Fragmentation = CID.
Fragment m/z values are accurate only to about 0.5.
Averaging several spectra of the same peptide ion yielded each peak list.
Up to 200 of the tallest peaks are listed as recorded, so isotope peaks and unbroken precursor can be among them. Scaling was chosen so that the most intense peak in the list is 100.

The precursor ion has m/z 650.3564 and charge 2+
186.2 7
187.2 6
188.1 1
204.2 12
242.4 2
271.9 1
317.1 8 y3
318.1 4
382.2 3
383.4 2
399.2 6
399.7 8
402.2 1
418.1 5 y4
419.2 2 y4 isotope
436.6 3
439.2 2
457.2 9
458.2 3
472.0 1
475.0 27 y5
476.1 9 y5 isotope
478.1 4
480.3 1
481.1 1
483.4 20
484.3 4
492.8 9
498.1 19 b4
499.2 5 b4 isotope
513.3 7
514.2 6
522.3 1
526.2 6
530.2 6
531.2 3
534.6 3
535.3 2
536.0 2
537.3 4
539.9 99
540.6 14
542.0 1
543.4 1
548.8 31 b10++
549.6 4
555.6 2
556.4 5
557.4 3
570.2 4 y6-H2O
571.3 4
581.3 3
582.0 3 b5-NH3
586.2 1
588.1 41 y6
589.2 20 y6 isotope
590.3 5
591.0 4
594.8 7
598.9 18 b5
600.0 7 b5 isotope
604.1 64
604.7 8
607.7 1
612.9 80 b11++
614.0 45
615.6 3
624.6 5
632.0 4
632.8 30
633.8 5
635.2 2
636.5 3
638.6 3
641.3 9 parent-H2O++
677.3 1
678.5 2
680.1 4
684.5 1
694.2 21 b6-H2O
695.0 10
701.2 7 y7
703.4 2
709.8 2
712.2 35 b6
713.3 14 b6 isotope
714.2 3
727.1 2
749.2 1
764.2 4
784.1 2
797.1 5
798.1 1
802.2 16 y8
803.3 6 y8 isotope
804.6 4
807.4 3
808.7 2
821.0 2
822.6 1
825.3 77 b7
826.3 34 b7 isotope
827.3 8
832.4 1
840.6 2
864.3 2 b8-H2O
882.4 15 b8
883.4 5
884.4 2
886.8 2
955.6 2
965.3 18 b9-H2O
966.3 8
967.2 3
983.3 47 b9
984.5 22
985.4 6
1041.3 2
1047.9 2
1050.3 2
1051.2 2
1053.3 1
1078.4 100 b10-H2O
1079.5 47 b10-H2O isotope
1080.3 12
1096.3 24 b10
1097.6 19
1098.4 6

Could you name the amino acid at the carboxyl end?
The residue is glycine (G).

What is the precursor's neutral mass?
With 1.00728 as the proton mass, (m/z − 1.00728) × 2 = 1298.698 Da.

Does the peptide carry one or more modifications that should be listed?
Nope.

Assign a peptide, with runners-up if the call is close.
NHFVTILGTIQG
P(correct): 0.99
Could also be: nothing close

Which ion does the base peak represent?
You are looking at b10-H2O at m/z 1078.4, which corresponds to the first 10 residues (NHFVTILGTI), charge 1+ after loss of water.

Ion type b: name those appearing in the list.
b4, b5, b6, b7, b8, b9, b10 and b11.